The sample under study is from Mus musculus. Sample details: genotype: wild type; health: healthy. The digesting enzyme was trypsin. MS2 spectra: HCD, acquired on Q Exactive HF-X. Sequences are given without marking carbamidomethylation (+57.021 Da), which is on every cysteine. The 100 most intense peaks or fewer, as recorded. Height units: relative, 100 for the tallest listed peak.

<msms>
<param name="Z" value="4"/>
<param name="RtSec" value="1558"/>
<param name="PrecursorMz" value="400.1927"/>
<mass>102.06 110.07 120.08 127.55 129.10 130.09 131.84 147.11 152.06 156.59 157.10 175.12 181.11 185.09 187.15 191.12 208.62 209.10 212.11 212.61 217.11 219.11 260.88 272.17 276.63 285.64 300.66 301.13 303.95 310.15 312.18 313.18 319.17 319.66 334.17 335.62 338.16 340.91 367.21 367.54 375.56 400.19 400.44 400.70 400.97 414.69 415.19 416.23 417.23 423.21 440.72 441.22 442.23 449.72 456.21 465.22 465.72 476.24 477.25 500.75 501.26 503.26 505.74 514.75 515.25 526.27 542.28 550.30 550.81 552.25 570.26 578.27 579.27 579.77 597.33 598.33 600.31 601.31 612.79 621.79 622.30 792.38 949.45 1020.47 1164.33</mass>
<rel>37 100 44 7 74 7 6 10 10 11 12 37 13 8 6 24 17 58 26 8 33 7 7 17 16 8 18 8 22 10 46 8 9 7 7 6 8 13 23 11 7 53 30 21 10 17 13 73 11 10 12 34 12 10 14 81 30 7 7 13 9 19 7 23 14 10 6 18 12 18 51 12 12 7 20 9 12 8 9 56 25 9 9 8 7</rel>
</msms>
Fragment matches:
y1+ +R: 175.12
y2+ +H: 312.18
y2++: 156.59
y3+ +E: 441.22
y4+ +E: 570.26
y4++: 285.64
y10++: 578.27
y11++ +S: 621.79
b2+ +HA: 209.10
b8++: 414.69
b9++ +T: 465.22
b10++ +V: 514.75
b11++ +E: 579.27
y3-H2O+: 423.21
y3-H2O++: 212.11
y4-H2O+: 552.25
y4-H2O++: 276.63
y11-H2O++: 612.79
b3-H2O+: 338.16
b9-H2O++: 456.21
b10-H2O++: 505.74
a2+: 181.11
internal AF-CO: 191.12
internal AF: 219.11
immonium E: 102.06
immonium H: 110.07
immonium F: 120.08
y3-H2O++ isotope: 212.61
y2+ isotope: 313.18
b8++ isotope: 415.19
y3+ isotope: 442.23
b9++ isotope: 465.72
b10++ isotope: 515.25
b11++ isotope: 579.77
y11++ isotope: 622.30
Top hit: HAFSGGRDTVEEHR
How sure: 99%
Mods: none | Formula: C66H100N24O23 | Theoretical neutral mass: 1596.7393 Da | Precursor mass error: +1.5 ppm | Cleavages seen: 9 of 13 | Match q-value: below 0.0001 | Protein match: Tryptophan--tRNA ligase, cytoplasmic (Wars1, P32921) | Taxon: Mus musculus | Precursor neutral mass: 1596.742 Da | Order not fixed by the main ion series: H1-A2, G5-D8